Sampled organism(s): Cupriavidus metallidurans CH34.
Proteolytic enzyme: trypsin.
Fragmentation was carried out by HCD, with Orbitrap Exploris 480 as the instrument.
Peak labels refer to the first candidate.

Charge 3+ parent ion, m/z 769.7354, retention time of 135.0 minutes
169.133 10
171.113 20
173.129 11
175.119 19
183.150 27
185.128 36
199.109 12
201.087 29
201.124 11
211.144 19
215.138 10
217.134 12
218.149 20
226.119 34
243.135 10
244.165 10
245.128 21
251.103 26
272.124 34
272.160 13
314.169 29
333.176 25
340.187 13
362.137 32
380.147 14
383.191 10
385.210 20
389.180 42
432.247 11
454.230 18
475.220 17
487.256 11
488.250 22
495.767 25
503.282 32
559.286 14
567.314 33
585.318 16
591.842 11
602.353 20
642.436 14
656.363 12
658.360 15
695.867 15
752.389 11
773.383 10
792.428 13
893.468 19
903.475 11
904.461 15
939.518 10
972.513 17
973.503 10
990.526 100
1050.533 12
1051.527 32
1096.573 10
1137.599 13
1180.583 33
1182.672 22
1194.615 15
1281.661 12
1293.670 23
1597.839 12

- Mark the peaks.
  y2 218.15, y3 333.18, y4 432.25, y5 503.28, y6 602.35, y7 792.43, y8 893.47, y9 990.53, y9²⁺ 495.77, y10 1137.60, y11 1194.62, y12 1281.66, b2 185.13, b3 314.17, b4 385.21, b6 585.32, y2-NH3 201.12, y9-H2O 972.51, y9-NH3 973.50, y9-NH3²⁺ 487.26, b6-H2O 567.31, b11-NH3 1096.57, int(AEA) 272.12, int(ALS) 272.16, int(PTW[Trp->Kynurenin]) 389.18, int(PTW[Trp->Kynurenin]V) 488.25, int(PTW[Trp->Kynurenin]VA) 559.29, int(PTW[Trp->Kynurenin]VAV) 658.36

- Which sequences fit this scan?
  IAEALSLAEQSGFPTW[Trp->Kynurenin]VAVDAK
Confidence in the match: 0.90

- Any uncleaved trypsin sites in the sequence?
  Zero missed sites.

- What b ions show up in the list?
  b2, b3, b4 and b6.

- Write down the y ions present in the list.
  y2, y3, y4, y5, y6, y7, y8, y9, y10, y11 and y12.